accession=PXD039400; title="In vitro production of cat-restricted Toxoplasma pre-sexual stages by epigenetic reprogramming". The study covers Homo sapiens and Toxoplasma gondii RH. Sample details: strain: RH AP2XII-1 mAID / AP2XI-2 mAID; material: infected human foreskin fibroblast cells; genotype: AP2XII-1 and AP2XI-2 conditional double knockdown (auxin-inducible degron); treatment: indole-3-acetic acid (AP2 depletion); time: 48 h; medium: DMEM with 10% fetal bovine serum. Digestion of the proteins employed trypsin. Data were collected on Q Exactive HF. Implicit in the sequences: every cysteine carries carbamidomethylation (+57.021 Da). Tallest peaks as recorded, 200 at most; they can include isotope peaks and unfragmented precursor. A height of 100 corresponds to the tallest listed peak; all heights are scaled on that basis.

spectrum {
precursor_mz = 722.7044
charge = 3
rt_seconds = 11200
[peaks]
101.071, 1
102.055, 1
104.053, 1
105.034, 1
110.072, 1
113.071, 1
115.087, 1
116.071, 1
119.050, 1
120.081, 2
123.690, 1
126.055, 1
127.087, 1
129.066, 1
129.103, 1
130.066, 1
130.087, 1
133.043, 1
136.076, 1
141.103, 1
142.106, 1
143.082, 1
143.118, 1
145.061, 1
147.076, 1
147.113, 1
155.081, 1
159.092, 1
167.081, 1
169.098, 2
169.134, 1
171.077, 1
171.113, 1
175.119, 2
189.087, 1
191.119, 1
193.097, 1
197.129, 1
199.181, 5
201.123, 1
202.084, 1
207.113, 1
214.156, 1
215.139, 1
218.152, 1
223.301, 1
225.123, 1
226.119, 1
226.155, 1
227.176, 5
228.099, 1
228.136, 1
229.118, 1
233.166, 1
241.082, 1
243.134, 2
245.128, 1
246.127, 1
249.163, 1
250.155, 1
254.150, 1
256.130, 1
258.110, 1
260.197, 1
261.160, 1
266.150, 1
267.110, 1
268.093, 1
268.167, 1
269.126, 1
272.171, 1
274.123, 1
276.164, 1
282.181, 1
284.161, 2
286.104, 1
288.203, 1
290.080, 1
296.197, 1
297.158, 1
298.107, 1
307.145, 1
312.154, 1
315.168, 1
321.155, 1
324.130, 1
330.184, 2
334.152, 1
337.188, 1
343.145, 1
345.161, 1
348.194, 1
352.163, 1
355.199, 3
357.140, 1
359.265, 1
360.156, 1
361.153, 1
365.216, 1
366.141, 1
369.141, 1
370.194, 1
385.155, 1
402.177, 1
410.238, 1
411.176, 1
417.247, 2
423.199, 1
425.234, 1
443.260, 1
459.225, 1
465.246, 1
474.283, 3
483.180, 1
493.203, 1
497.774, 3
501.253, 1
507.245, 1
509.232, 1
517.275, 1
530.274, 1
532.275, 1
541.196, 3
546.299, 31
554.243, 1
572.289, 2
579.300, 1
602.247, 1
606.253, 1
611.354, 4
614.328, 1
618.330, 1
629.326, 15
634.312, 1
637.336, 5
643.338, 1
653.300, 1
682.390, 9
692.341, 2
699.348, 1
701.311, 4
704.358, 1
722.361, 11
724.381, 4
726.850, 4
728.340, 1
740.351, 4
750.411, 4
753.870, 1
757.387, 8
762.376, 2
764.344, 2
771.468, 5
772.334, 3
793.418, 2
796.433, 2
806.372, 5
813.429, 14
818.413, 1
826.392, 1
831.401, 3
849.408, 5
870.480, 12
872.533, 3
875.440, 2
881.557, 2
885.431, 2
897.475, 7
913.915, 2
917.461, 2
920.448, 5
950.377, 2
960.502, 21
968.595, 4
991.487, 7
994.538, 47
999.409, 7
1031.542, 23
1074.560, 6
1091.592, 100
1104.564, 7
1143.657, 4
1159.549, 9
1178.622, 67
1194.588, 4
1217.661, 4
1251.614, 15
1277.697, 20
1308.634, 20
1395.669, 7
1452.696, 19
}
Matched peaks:
  147.113 y1
  260.197 y2
  359.265 y3
  474.283 y4
  611.354 y5
  682.390 y6
  813.429 y7
  960.502 y8
  1031.542 y9
  1194.588 y10
  1251.614 y11
  1308.634 y12
  1395.669 y13
  1452.696 y14
  726.850 y14++
  762.376 y15++
  849.408 y17++
  913.915 y18++
  227.176 b2
  129.103 y1-H2O
  130.087 y1-NH3
  753.870 y15-NH3++
  897.475 b10-H2O
  199.181 a2
  202.084 int(GSG)
  324.130 int(AHD)
  352.163 int(HDV)
  423.199 int(AHDV)
  465.246 int(HDVL)
  102.055 imm. E
  104.053 imm. M
  110.072 imm. H
  120.081 imm. F
  136.076 imm. Y
Peptide matches:
1. LLIESSAGSGGYAFMAHDVLK (confidence 99%)
Modified residues: none | Calculated mass: 2165.0827 Da | Intensity explained: 26% | From protein: Inhibitor of cysteine protease 1 (BN1205_077070, B6KAZ0) | Position in protein: 108-128 | Protein's organism: Toxoplasma gondii | Neutral mass: 2165.091 Da | Residues the ladder does not order: none
Probable co-eluting peptide: APVSPPFLYGLER, charge 2, m/z 723.40; its peaks: b2 169.098, y1 175.119, b3 268.167, b4 355.199, y3 417.247, y5 637.336, y6 750.411, y8 994.538, y9 1091.592, y10 1178.622, y11 1277.697